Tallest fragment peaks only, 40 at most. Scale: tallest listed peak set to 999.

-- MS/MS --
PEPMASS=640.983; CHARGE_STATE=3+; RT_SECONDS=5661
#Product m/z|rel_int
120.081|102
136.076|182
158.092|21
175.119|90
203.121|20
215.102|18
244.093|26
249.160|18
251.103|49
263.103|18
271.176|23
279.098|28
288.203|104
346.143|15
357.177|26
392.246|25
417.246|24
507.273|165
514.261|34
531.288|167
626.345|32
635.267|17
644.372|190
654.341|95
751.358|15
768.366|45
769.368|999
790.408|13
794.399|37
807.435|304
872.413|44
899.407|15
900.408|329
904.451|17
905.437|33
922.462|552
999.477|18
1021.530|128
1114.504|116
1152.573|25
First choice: [TMTpro]-SDFDMVDYLNELR (confidence 0.99)
PTMs: a TMTpro tag on the N-terminus
Molecular formula: C78[13C]7H130N18[15N]2O28S
Intensity explained: 96%
Bond coverage: 12 of 12
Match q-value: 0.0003
Protein's organism: Rattus norvegicus
Order not fixed by the main ion series: none
Ions assigned: 175.119 y1; 288.203 y2; 417.246 y3; 531.288 y4; 644.372 y5; 807.435 y6; 922.462 y7; 1021.530 y8; 1152.573 y9; 392.246 b1; 507.273 b2; 654.341 b3; 769.368 b4; 900.408 b5; 999.477 b6; 1114.504 b7; 158.092 y1-17; 271.176 y2-17; 514.261 y4-17; 790.408 y6-17; 904.451 y7-18; 905.437 y7-17; 751.358 b4-18; 626.345 a3; 872.413 a5; 215.102 int. VD; 244.093 int. NE; 251.103 int. DY-28; 263.103 int. DF; 279.098 int. DY; 346.143 int. DMV; 357.177 int. LNE; 120.081 imm F; 136.076 imm Y

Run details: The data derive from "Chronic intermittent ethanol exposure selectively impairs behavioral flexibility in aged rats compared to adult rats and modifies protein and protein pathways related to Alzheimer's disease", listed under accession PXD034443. The sample was taken from Rattus norvegicus. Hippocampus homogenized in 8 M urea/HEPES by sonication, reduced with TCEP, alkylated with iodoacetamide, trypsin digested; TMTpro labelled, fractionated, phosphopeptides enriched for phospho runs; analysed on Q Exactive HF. Experimental condition: material: hippocampus; time: young adult (8 weeks old at start); tmt mix: ethanol gavage and water gavage rats; fraction: 18. Digestion enzyme: trypsin. Measured on Q Exactive HF.